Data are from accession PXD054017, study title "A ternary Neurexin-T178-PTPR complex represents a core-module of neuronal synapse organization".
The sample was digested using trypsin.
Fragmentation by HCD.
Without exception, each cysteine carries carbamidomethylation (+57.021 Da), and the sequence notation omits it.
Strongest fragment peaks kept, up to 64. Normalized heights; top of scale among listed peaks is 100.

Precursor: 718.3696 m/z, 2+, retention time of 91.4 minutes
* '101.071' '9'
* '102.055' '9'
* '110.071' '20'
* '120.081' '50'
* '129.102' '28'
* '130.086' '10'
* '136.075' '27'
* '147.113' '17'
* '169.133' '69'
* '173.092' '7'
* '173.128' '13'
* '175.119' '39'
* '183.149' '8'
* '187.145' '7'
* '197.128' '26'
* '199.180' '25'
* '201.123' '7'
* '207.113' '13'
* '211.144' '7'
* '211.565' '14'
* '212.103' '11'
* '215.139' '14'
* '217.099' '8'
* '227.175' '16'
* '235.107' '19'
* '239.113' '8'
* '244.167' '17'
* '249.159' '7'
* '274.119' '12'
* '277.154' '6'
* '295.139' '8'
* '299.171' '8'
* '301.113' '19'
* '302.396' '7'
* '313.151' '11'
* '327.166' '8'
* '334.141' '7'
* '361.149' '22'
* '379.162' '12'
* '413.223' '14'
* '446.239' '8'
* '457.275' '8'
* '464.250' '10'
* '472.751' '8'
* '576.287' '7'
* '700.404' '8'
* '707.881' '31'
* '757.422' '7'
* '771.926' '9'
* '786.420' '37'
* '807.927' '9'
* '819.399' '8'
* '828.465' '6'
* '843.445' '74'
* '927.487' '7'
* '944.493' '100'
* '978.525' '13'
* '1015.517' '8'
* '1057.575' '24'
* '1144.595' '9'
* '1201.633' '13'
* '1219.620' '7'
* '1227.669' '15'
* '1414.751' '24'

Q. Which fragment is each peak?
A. imm. H 110.07, imm. F 120.08, imm. Y 136.08, int(SI-CO) 173.13, y1 175.12, int(PL-CO) 183.15, int(IT-CO) 187.15, int(IT-H2O) 197.13, int(SI) 201.12, a2 207.11, int(PL) 211.14, int(IT) 215.14, b2-H2O 217.10, b2 235.11, int(TH) 239.11, int(LY-CO) 249.16, b3-H2O 274.12, int(LY) 277.15, b4-H2O 361.15, b4 379.16, y3 413.22, y8++ 472.75, y4 576.29, y6 786.42, y7 843.45, y8 944.49, y9 1057.58, y10 1144.60, y11 1201.63

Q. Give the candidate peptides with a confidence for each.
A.
#1 FSGSITGPLYTHR: near certain

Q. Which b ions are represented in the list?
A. b2 and b4.

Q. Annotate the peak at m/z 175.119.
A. m/z 175.119 is y1: the last residue (R), charge 1+.